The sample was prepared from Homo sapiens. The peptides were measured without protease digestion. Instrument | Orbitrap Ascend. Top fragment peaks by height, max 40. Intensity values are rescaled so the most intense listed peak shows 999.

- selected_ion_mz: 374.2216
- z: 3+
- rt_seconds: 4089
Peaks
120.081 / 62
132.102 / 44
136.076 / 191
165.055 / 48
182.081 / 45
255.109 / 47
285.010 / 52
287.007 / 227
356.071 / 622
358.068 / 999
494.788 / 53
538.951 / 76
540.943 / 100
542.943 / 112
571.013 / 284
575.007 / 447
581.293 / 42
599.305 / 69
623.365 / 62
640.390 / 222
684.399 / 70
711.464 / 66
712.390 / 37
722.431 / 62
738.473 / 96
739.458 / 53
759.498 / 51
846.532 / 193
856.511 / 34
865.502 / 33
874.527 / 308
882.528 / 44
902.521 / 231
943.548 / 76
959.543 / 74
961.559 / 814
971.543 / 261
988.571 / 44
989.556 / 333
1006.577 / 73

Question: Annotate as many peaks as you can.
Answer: y1 132.102, b5 640.390, b6 739.458, b7 902.521, b8 989.556, b2-NH3 255.109, b5-NH3 623.365, b6-NH3 722.431, b8-H2O 971.543, a6 711.464, a7 874.527, a8 961.559, imm(Y) 136.076

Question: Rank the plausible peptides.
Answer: DRVLRVYSI
Certainty: near certain, 99%

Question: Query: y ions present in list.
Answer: y1.

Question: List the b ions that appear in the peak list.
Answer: b5, b6, b7 and b8.

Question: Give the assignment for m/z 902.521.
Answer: The peak at m/z 902.521 belongs to b7, i.e. the first 7 residues (DRVLRVY), charge 1+.